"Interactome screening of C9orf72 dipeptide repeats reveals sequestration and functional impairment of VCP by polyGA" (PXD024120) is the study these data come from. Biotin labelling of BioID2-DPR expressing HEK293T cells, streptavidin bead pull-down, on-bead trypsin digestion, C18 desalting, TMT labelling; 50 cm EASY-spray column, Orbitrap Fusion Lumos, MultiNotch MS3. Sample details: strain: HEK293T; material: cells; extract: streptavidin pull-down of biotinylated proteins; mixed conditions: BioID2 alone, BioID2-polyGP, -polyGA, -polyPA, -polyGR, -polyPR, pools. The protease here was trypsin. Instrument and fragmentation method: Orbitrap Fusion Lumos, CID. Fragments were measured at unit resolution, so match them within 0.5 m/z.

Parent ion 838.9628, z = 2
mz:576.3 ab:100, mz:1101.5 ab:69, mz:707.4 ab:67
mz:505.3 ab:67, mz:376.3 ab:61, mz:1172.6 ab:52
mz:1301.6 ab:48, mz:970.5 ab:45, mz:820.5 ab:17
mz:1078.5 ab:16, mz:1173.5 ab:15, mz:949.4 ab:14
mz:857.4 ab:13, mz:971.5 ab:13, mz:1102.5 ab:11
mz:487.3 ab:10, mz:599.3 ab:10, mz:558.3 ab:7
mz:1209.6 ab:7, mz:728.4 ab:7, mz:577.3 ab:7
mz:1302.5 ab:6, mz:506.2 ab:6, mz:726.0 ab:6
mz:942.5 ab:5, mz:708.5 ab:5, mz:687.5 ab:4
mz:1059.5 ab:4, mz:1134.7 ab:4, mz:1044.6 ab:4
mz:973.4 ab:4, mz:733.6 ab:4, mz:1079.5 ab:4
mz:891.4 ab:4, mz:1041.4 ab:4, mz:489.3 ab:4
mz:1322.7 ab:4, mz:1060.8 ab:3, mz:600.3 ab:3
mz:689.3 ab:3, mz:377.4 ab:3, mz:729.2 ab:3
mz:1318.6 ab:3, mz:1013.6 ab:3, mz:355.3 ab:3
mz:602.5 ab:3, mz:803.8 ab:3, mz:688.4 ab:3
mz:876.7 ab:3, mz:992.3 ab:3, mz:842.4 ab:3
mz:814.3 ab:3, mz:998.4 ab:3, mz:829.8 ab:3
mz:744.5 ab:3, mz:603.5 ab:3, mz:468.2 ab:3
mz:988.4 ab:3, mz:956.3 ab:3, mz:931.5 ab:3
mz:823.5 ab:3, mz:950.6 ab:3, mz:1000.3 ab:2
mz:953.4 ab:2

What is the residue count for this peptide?
A total of 12 residues.

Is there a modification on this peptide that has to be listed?
Yep: a TMT 6/10/11-plex tag on K12.

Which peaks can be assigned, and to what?
b3 355.3
y1 376.3
y1 13C 377.4
b4 468.2
y2-H2O 487.3
y2 505.3
y2 13C 506.2
y3-H2O 558.3
y3 576.3
y3 13C 577.3
b5 599.3
b5 13C 600.3
y4-H2O 689.3
y4 707.4
y4 13C 708.5
y10^2 726.0
b6 728.4
y5 820.5
b7 857.4
y6-H2O 931.5
y6 949.4
b8 970.5
b8 13C 971.5
y7 1078.5
y7 13C 1079.5
b9 1101.5
b9 13C 1102.5
b10 1172.6
b10 13C 1173.5
y8 1209.6
b11 1301.6
b11 13C 1302.5
y9 1322.7

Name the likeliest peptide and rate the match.
LIQLMEEIMAEK(+229.16)
Reliability: very high, 99%

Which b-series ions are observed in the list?
b3, b4, b5, b6, b7, b8, b9, b10 and b11.

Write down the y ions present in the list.
y1, y2, y3, y4, y5, y6, y7, y8, y9 and y10.

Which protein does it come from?
Probable ATP-dependent RNA helicase DDX17 (DDX17, Q92841), residues 406 to 417.

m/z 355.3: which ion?
m/z 355.3 corresponds to b3, i.e. the first 3 residues (LIQ), charge 1+.